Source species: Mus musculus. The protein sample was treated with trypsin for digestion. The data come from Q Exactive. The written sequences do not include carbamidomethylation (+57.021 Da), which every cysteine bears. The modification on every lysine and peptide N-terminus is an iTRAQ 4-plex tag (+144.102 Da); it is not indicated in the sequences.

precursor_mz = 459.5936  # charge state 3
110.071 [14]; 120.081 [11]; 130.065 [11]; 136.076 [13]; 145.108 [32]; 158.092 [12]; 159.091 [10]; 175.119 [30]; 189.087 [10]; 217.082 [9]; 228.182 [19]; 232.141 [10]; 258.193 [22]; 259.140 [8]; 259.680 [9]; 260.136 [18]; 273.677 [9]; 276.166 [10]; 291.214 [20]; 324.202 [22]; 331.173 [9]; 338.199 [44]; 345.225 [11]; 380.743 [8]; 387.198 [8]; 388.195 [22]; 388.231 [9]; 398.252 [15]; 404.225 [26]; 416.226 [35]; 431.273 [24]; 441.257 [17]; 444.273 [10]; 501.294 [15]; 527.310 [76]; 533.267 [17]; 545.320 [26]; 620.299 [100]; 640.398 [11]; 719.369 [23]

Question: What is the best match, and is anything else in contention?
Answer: {"LWTLVSEQTR": "99%"}

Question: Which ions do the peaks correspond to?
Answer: 620.299 = y5, 527.310 = b3-18, 145.108 = whole tag, 175.119 = y1, 404.225 = y3, 545.320 = b3, 719.369 = y6, 258.193 = b1, 533.267 = y4, 158.092 = y1-17, 640.398 = b4-18, 276.166 = y2, 444.273 = b2, 159.091 = Imm-W, 189.087 = internal-SE-28, 217.082 = internal-SE, 259.140 = y2-17, 387.198 = y3-17